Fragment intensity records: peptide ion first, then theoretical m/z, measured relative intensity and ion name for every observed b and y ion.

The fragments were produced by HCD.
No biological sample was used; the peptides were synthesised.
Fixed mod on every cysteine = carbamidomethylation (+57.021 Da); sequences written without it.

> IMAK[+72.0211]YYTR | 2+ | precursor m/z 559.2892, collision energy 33
175.119 17 [y1] / 245.132 16 [b2] / 276.167 4 [y2] / 316.169 1 [b3] / 401.708 4 [y5^2] /
437.227 2 [y6^2] / 439.230 9 [y3] / 502.747 2 [y7^2] / 602.293 32 [y4] / 802.409 24 [y5] /
873.446 100 [y6] / 1004.487 38 [y7]

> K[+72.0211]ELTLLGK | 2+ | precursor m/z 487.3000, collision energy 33
147.113 41 [y1] / 204.134 100 [y2] / 317.218 62 [y3] / 330.166 56 [b2] / 430.302 28 [y4] /
443.250 22 [b3] / 531.350 38 [y5] / 544.298 15 [b4] / 644.434 88 [y6] / 657.382 10 [b5]

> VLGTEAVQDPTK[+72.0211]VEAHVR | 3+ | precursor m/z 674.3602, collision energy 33
175.119 16 [y1] / 206.127 1 [y3^2] / 213.160 25 [b2] / 241.645 1 [y4^2] / 270.181 8 [b3] /
274.187 7 [y2] / 355.701 1 [y6^2] / 371.229 3 [b4] / 411.246 11 [y3] / 455.759 4 [y7^2] /
482.283 21 [y4] / 500.271 2 [b5] / 506.283 3 [y8^2] / 554.809 38 [y9^2] / 571.309 3 [b6] /
611.326 39 [y5] / 612.323 19 [y10^2] / 656.343 2 [b12^2] / 670.377 1 [b7] / 676.352 9 [y11^2] /
710.394 40 [y6] / 725.886 7 [y12^2] / 761.405 8 [y13^2] / 798.436 1 [b8] / 825.926 2 [y14^2] /
876.450 1 [y15^2] / 904.961 6 [y16^2] / 910.510 19 [y7] / 913.463 2 [b9] / 961.503 1 [y17^2] /
1011.558 11 [y8] / 1108.611 100 [y9] / 1223.638 42 [y10] / 1351.696 33 [y11] / 1450.765 8 [y12] /
1521.802 2 [y13]

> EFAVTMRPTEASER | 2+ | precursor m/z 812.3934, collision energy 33
175.119 100 [y1] / 277.118 46 [b2] / 348.155 55 [b3] / 462.231 38 [y4] / 589.285 11 [y10^2] /
674.338 11 [y12^2] / 747.872 40 [y13^2] / 789.374 67 [y7] / 835.413 22 [b7] / 1162.556 32 [b10] /
1177.563 9 [y10] / 1233.593 13 [b11] / 1449.668 39 [b13]

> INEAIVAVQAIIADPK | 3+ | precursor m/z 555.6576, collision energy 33
147.113 8 [y1] / 228.134 19 [b2] / 244.166 100 [y2] / 357.177 10 [b3] / 359.193 7 [y3] /
428.214 26 [b4] / 430.230 13 [y4] / 513.303 2 [y10^2] / 541.298 10 [b5] / 543.314 24 [y5] /
640.366 12 [b6] / 656.398 20 [y6] / 711.404 20 [b7] / 727.435 32 [y7] / 810.472 6 [b8] /
855.493 15 [y8] / 954.562 3 [y9] / 1009.568 3 [b10] / 1025.599 3 [y10] / 1124.667 2 [y11]

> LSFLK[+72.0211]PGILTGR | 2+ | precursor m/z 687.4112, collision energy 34
175.119 5 [y1] / 201.123 4 [b2] / 232.140 2 [y2] / 333.188 2 [y3] / 348.192 9 [b3] /
357.219 2 [y7^2] / 446.272 4 [y4] / 457.277 2 [y8^2] / 461.276 6 [b4] / 559.356 1 [y5] /
616.378 5 [y6] / 713.430 100 [y7] / 913.547 19 [y8] / 1026.631 10 [y9] / 1173.699 3 [y10] /
1260.731 2 [y11]

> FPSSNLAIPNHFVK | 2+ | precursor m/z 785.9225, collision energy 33
147.113 18 [y1] / 245.128 17 [b2] / 246.181 8 [y2] / 332.160 9 [b3] / 393.250 14 [y3] /
530.309 9 [y4] / 533.235 6 [b5] / 589.801 19 [b11^2] / 646.320 7 [b6] / 663.336 7 [b12^2] /
712.388 6 [y13^2] / 712.870 8 [b13^2] / 717.357 7 [b7] / 741.404 100 [y6] / 830.441 9 [b8] /
854.488 22 [y7] / 925.525 36 [y8] / 1038.609 9 [y9] / 1152.652 8 [y10] / 1178.595 5 [b11] /
1239.684 10 [y11] / 1326.716 23 [y12]

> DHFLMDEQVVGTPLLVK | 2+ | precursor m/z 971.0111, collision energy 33
147.113 41 [y1] / 246.181 14 [y2] / 253.093 100 [b2] / 359.265 9 [y3] / 400.162 81 [b3] /
513.246 16 [b4] / 569.402 29 [y5] / 644.286 6 [b5] / 727.471 13 [y7] / 826.540 8 [y8] /
1016.414 9 [b8]

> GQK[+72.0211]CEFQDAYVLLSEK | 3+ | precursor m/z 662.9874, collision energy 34
147.113 29 [y1] / 186.087 16 [b2] / 276.155 12 [y2] / 363.187 97 [y3] / 386.203 65 [b3] /
411.676 3 [b6^2] / 476.271 68 [y4] / 589.356 100 [y5] / 688.424 80 [y6] / 822.345 3 [b6] /
851.487 81 [y7] / 922.524 28 [y8] / 1037.551 55 [y9] / 1165.610 14 [y10]

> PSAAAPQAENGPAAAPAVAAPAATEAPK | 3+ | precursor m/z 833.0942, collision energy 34
147.113 16 [y1] / 244.166 100 [y2] / 256.129 4 [b3] / 315.203 9 [y3] / 327.166 9 [b4] /
392.714 4 [y8^2] / 398.203 29 [b5] / 444.245 4 [y4] / 545.293 5 [y5] / 597.330 6 [y13^2] /
616.330 8 [y6] / 623.315 8 [b7] / 687.367 5 [y7] / 694.352 8 [b8] / 784.420 56 [y8] /
855.457 24 [y9] / 926.494 30 [y10] / 1025.563 12 [y11] / 1096.600 7 [y12] / 1193.652 40 [y13]

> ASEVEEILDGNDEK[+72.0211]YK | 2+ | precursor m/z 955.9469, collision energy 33
147.113 15 [y1] / 159.076 14 [b2] / 288.119 56 [b3] / 310.176 17 [y2] / 387.187 16 [b4] /
510.292 40 [y3] / 516.230 13 [b5] / 639.335 27 [y4] / 645.273 28 [b6] / 754.362 10 [y5] /
758.357 13 [b7] / 812.391 7 [y13^2] / 868.405 13 [y6] / 925.426 69 [y7] / 1040.453 84 [y8] /
1153.537 100 [y9] / 1266.621 33 [y10] / 1395.664 21 [y11] / 1524.706 22 [y12]

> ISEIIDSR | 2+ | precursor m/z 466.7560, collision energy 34
175.119 58 [y1] / 201.123 48 [b2] / 262.151 100 [y2] / 302.177 2 [y5^2] / 330.166 16 [b3] /
377.178 20 [y3] / 490.262 39 [y4] / 603.346 47 [y5] / 732.389 49 [y6] / 819.421 97 [y7]

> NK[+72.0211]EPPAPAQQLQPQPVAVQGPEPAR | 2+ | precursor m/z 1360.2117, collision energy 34
175.119 10 [y1] / 315.166 30 [b2] / 343.209 19 [y3] / 444.209 22 [b3] / 541.262 2 [b4] /
569.304 7 [y5] / 626.326 17 [y6] / 709.352 3 [b6] / 754.384 14 [y7] / 853.453 10 [y8] /
924.490 15 [y9] / 1120.611 37 [y11] / 1133.559 2 [b10] / 1138.611 65 [y22^2] / 1246.643 3 [b11] /
1248.670 4 [y12] / 1345.722 100 [y13] / 1374.701 2 [b12] / 1473.781 14 [y14] / 1586.865 11 [y15] /
1714.923 5 [y16] / 1842.982 4 [y17]